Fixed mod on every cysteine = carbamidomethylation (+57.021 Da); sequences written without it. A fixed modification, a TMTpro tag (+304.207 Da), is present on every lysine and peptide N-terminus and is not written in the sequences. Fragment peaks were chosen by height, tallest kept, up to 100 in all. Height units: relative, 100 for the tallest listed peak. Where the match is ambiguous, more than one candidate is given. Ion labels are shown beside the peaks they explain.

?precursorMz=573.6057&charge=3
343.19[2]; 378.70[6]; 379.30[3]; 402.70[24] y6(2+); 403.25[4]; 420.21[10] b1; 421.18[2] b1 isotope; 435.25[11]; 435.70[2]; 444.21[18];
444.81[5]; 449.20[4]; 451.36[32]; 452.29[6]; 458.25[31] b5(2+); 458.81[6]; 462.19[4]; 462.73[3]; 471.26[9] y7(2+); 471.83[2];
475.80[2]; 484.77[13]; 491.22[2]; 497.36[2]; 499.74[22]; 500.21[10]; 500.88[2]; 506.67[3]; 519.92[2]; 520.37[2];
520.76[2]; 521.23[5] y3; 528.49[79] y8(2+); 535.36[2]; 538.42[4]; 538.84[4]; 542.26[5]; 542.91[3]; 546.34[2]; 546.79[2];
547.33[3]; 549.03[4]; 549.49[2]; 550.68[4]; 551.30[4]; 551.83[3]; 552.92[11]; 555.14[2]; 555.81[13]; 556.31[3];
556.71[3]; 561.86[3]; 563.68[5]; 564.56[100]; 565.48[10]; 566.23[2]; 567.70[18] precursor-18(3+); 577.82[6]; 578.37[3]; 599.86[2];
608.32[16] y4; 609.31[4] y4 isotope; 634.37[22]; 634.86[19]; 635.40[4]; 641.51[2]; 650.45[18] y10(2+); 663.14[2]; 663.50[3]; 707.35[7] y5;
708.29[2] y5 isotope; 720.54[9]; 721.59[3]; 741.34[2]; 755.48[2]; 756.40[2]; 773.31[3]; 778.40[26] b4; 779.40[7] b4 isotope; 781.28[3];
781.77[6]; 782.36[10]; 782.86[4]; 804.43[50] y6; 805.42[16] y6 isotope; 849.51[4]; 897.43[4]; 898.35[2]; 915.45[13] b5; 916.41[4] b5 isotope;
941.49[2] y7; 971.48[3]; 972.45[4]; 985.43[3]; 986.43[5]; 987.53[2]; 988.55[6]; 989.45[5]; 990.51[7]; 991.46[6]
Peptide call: N[Deamidated]GWDHPVSWCR
Est. probability: 0.99
Also possible: -
Modified residues: deamidation on N1 | Calculated monoisotopic mass: 1717.7956 Da | Share of listed intensity explained: 40% | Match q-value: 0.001 | Precursor neutral mass: 1717.795 Da

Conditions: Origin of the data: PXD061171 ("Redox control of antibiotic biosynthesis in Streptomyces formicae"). The specimen is from Streptomyces formicae. The sample: material: whole-cell biomass; medium: SFM agar; time: 5 days growth. The protease here was trypsin. Setup: Orbitrap Eclipse, CID. Expect fragment mass errors of up to 0.5 m/z.